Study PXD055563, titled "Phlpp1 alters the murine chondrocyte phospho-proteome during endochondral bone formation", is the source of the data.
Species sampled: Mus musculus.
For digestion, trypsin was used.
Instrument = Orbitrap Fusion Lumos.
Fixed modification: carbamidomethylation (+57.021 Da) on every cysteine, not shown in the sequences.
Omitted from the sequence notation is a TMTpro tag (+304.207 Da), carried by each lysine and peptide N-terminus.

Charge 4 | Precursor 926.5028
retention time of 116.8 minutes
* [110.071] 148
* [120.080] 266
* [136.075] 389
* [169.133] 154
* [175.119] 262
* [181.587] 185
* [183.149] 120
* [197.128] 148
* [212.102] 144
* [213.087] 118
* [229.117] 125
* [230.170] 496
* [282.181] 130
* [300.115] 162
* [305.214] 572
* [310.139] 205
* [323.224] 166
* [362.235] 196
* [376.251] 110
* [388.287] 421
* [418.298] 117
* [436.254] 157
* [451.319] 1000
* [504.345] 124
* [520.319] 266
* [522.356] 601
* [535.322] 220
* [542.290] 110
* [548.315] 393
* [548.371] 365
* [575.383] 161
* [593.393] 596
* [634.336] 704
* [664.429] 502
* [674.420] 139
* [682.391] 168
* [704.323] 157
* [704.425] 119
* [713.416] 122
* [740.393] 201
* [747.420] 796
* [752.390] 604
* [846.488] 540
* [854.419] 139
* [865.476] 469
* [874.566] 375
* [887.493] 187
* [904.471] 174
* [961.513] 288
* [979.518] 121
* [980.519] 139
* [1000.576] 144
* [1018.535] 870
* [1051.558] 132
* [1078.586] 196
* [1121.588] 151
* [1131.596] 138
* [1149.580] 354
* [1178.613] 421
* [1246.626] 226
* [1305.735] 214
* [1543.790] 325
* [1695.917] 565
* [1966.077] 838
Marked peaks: imm. Y 136.075 | PV-28 internal 169.133 | PV internal 197.128 | PLA internal 282.181 | whole tag 305.214 | b1 376.251 | y1 451.319 | y2-18 504.345 | y2 522.356 | y3-18 575.383 | y3 593.393 | b3 634.336 | y4 664.429 | PVYTQD internal 704.323 | EAAK internal 704.425 | b4 747.420 | b5 846.488 | y6 874.566 | b6 961.513 | b7 1018.535 | a8 1121.588 | b8 1149.580 | b13 1966.077
Rank 1: AEEIVN[+0.9840]GMIEAAKPVYTQDCPLAAAK, probability 99%
Monoisotopic mass: 3701.9830 Da; Matched intensity: 51%; Bonds covered: 13 of 25; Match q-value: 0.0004; Source protein: Alanine--tRNA ligase, cytoplasmic (Aars1, Q8BGQ7); Species: Mus musculus